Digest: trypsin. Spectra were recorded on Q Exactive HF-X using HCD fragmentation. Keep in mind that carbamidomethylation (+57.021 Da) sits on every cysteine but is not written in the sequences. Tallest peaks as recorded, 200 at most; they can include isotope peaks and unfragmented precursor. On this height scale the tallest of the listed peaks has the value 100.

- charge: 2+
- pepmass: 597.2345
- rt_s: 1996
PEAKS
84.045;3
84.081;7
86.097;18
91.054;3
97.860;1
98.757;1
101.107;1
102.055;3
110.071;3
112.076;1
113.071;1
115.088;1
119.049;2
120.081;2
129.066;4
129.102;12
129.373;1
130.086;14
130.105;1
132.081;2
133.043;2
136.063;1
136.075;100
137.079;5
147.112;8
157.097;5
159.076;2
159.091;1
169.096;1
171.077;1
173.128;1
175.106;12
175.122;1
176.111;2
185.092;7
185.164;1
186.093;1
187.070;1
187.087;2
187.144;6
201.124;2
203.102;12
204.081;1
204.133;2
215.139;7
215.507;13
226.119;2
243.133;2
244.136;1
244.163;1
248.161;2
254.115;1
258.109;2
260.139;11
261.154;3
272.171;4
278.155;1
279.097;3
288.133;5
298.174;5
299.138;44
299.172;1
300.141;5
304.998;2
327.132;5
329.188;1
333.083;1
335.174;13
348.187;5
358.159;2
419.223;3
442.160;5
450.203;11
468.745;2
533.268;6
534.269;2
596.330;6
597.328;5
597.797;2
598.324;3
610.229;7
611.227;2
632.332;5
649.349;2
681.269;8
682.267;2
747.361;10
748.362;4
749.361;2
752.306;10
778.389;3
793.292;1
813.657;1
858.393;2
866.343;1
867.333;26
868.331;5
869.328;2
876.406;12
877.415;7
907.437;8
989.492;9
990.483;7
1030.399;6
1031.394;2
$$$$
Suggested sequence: YYDAACN[+0.9840]GMK
How sure: very high
Formula: C50H72N12O18S2 | Monoisotopic mass: 1192.4529 Da | Error: +1.3 ppm | Cleavages seen: 9 of 9 | Residues whose order the peaks leave open: none
Fragment annotation:
147.11 → y(1)
278.16 → y(2)
335.17 → y(3)
450.20 → y(4)
610.23 → y(5)
681.27 → y(6)
752.31 → y(7)
867.33 → y(8)
1030.40 → y(9)
327.13 → b(2)
442.16 → b(3)
129.10 → y(1)-H2O
130.09 → y(1)-NH3
299.14 → a(2)
159.08 → DA-CO internal
187.07 → DA internal
258.11 → DAA internal
279.10 → YD internal
333.08 → CN[+0.9840]G internal
84.08 → K-NH3 immonium
101.11 → K immonium
133.04 → C(cam) immonium
136.08 → Y immonium
130.11 → y(1)-H2O 13C
137.08 → Y immonium 13C
300.14 → a(2) 13C
611.23 → y(5) 13C
682.27 → y(6) 13C
868.33 → y(8) 13C
869.33 → y(8) 13C2
1031.39 → y(9) 13C